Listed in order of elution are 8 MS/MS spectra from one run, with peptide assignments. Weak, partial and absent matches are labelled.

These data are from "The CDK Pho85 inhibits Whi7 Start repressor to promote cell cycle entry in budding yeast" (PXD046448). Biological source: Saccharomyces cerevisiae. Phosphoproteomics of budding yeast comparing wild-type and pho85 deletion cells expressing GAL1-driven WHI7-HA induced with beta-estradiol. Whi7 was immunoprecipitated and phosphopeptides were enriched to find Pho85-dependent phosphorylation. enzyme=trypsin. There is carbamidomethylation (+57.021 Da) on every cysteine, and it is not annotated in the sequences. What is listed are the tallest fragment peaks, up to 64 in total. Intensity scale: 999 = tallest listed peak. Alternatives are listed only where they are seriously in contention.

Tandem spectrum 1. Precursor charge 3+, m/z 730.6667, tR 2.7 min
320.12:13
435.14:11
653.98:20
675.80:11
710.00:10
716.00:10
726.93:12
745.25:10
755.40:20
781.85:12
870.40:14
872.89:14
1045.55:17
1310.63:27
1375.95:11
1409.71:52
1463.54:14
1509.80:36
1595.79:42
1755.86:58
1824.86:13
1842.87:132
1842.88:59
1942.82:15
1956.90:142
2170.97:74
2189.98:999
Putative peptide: N(-17.03)SYSCSVVHEGLHNHHTTK (35%) or anything else (65%)
Fragment annotation:
320.12  a3
1310.63  y11
1409.71  y12
1595.79  y14
1755.86  y15
1824.86  y16-18
1842.87  y16
1942.82  b17
2189.98  parent

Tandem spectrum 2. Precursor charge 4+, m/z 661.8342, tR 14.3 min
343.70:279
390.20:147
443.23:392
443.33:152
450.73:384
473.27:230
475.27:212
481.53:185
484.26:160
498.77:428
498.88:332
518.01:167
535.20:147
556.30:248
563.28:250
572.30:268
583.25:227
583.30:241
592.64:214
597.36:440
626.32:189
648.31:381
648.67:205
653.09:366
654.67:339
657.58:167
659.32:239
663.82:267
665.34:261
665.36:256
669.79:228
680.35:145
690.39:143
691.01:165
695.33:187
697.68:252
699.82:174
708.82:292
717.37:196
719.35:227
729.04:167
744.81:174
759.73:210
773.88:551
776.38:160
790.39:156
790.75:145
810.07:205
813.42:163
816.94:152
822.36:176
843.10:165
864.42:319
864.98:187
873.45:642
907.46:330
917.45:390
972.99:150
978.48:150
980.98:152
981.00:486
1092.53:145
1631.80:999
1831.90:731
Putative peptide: no confident match

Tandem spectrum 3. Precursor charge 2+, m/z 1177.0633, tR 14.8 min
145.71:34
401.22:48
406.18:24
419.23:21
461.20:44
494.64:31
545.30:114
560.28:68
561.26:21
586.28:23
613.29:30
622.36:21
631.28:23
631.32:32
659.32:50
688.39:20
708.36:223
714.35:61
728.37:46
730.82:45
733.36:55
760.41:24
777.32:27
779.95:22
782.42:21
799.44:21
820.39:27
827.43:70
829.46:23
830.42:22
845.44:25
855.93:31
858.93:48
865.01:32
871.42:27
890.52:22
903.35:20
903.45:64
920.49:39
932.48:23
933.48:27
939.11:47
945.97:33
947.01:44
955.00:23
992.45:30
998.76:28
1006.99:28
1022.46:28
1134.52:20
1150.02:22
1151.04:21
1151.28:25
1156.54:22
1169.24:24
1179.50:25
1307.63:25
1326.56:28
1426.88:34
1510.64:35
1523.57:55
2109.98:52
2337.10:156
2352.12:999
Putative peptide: LEW(+31.99)VASISGGVSYTYYPDSVK (40%) or anything else (60%)
Fragment annotation:
461.20  b3
545.30  y5
560.28  b4
613.29  b5-18
631.32  b5
708.36  y6
871.42  y7

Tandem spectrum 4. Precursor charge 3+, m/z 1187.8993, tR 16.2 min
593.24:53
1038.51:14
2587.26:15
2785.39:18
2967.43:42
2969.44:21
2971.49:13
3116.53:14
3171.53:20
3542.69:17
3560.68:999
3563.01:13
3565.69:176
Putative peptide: NAEMFPSPTPPLVSPTAVIEEEN(+0.98)DDSVREFSR (40%) or anything else (60%)
Fragment annotation:
593.24  b5
2587.26  y23
2785.39  y25
2969.44  y27
3116.53  y28

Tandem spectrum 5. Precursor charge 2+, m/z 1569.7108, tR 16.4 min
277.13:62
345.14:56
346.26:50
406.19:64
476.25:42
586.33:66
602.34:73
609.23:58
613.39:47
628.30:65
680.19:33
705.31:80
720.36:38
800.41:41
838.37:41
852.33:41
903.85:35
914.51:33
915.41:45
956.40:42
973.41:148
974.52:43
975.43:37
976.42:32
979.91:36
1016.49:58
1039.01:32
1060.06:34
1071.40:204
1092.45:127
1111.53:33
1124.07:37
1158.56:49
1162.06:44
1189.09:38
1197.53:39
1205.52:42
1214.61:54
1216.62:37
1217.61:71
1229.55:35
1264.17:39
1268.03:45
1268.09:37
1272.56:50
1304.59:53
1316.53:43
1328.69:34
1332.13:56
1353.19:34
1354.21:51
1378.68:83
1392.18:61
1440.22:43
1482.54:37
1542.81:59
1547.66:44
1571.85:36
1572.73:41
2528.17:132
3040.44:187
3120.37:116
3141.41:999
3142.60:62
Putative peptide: NAEM(+15.99)FPSPT(+79.97)PPLVSPTAVIEEENDDSVR at M+1 (35%) or NAEM(+15.99)FPSPTPPLVS(+79.97)PTAVIEEENDDSVR at M+1 (35%) or NAEM(+15.99)FPSPTPPLVSPT(+79.97)AVIEEENDDSVR at M+1 (15%) or anything else (15%)
Fragment annotation, assuming the first:
476.25  y4
609.23  b5
705.31  y6
973.41  b9-98
1071.40  b9
1092.45  y9
1124.07  y21-98(2+)
1205.52  y10
1304.59  y11
1547.66  b14-17

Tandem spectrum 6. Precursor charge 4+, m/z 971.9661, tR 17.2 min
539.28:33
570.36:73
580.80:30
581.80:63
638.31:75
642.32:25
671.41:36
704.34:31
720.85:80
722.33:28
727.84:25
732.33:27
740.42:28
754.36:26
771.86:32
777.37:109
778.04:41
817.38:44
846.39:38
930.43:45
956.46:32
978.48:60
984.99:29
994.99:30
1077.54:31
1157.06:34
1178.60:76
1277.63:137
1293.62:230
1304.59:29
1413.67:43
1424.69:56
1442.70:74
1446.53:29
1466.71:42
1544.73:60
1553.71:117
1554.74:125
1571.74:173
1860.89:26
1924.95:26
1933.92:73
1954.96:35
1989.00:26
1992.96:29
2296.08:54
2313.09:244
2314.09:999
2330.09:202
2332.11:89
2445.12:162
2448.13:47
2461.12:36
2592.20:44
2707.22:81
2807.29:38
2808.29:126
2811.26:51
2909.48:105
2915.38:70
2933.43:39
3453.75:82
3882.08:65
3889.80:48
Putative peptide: KQVTLTCM(+15.99)VTDFMPEDIYVEWTNN(+0.98)GKTELNYK (55%) or KQVTLTCM(+15.99)VTDFMPEDIYVEWTNNGKTELN(+0.98)YK (10%) or KQVTLTCM(+15.99)VTDFMPEDIYVEWTN(+0.98)NGKTELNYK (10%) or KQVTLTCM(+15.99)VTDFMPEDIYVEWTNNGKTELNYK at M+1 (10%) or anything else (15%)
Fragment annotation, assuming the first:
539.28  b9(2+)
570.36  b5
580.80  b10-18(2+)
638.31  b11-18(2+)
671.41  b6
720.85  b12(2+)
777.37  b13-18(2+)
930.43  y15(2+)
978.48  b8
1077.54  b9
1178.60  b10
1293.62  b11
1553.71  b13-18
1571.74  b13
1954.96  y16-18
2296.08  y19-18
2314.09  y19
2445.12  y20
2592.20  y21
2707.22  y22
2808.29  y23

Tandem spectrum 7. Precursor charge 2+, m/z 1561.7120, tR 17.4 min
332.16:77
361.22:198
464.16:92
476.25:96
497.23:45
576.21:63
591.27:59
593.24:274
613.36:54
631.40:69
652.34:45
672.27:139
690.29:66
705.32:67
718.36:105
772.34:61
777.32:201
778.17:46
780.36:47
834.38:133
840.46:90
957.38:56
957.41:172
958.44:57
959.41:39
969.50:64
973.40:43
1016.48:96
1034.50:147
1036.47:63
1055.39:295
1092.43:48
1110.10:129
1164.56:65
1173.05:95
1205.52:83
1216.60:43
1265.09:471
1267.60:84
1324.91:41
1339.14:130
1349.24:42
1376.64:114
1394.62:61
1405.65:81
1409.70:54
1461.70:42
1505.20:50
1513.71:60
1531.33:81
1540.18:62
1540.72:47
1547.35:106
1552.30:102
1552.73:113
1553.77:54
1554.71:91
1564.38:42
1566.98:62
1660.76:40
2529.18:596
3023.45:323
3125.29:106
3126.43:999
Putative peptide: NAEMFPSPT(+79.97)PPLVSPTAVIEEENDDSVR at M+1 (80%) or anything else (20%)
Fragment annotation:
332.16  FPS internal
361.22  y3
476.25  y4
576.21  b5-17
591.27  y5
593.24  b5
690.29  b6
705.32  y6
777.32  b7
957.41  b9-98
1055.39  b9
1092.43  y9
1173.05  y21(2+)
1205.52  y10
1265.09  y23(2+)
1660.76  y15
2529.18  y23

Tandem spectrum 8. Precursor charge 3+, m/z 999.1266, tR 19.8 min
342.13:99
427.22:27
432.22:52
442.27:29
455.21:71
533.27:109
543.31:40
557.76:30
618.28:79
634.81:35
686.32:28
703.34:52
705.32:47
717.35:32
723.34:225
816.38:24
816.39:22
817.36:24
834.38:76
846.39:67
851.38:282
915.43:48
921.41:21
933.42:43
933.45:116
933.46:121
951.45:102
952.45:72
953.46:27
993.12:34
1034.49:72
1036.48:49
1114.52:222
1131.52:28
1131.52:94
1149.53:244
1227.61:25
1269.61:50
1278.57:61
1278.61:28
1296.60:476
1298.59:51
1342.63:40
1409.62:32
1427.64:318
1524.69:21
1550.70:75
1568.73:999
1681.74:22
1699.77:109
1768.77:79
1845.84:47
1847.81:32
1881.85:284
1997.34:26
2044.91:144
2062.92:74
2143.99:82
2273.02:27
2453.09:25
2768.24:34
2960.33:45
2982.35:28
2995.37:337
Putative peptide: QVTLTCMVTDFMPEDIYVEW(+3.99)TNNGK (90%)
Fragment annotation:
342.13  PED internal
432.22  y4
442.27  b4
455.21  PEDI internal
533.27  y5
543.31  b5
557.76  y9(2+)
618.28  PEDIY internal
686.32  b6-17
703.34  b6
717.35  PEDIYV internal
723.34  y6
816.38  b7-18
817.36  b7-17
834.38  b7
915.43  b8-18
933.45  y8-18
933.46  b8
951.45  y8
993.12  parent-18(3+)
1034.49  b9
1114.52  y9
1131.52  b10-18
1149.53  b10
1227.61  y10
1278.57  b11-18
1296.60  b11
1342.63  y11
1409.62  b12-18
1427.64  b12
1524.69  b13
1550.70  y13-18
1568.73  y13
1681.74  y14-18
1699.77  y14
1768.77  b15
1881.85  b16
2044.91  b17
2062.92  y17
2143.99  b18
2273.02  b19
2768.24  y23
2995.37  parent